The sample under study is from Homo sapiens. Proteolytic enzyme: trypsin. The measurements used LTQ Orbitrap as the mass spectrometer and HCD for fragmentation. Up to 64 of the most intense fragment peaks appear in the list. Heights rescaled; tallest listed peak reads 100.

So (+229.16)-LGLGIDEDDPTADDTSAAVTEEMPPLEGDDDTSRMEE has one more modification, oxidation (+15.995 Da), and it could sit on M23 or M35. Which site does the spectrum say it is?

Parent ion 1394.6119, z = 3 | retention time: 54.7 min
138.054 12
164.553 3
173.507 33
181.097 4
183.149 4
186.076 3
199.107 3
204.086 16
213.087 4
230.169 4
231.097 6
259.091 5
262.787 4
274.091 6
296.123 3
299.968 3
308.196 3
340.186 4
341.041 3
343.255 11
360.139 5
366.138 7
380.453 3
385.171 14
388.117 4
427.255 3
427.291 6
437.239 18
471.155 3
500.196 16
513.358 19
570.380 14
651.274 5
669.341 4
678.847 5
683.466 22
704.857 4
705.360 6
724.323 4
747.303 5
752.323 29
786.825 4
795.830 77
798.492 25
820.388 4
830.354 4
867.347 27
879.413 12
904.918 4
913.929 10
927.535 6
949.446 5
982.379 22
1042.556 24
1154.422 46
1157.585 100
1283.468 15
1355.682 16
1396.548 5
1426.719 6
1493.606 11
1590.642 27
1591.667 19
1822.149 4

Site: M23. Peptide: (+229.16)-LGLGIDEDDPTADDTSAAVTEEM(+15.99)PPLEGDDDTSRMEE. The observation of y6 at 752.323, y14^2 at 795.830 and y10 at 1154.422 is consistent with M23 and inconsistent with M35.

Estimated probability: 0.98
What each peak is: 181.097 internal PT-18, 199.107 internal PT, 213.087 internal DP, 230.169 intact tag, 231.097 internal TE, 259.091 y2-18, 308.196 internal PPL, 340.186 internal PLE, 343.255 b1, 360.139 internal TEE, 385.171 internal DPTA, 437.239 internal PPLE, 500.196 internal PTADD, 513.358 b3, 570.380 b4, 651.274 y5, 683.466 b5, 747.303 y13^2, 752.323 y6, 786.825 y14-18^2, 795.830 y14^2, 798.492 b6, 867.347 y7, 927.535 b7, 982.379 y8, 1042.556 b8, 1154.422 y10, 1157.585 b9, 1283.468 y11, 1355.682 b11, 1396.548 y12, 1426.719 b12, 1493.606 y13, 1590.642 y14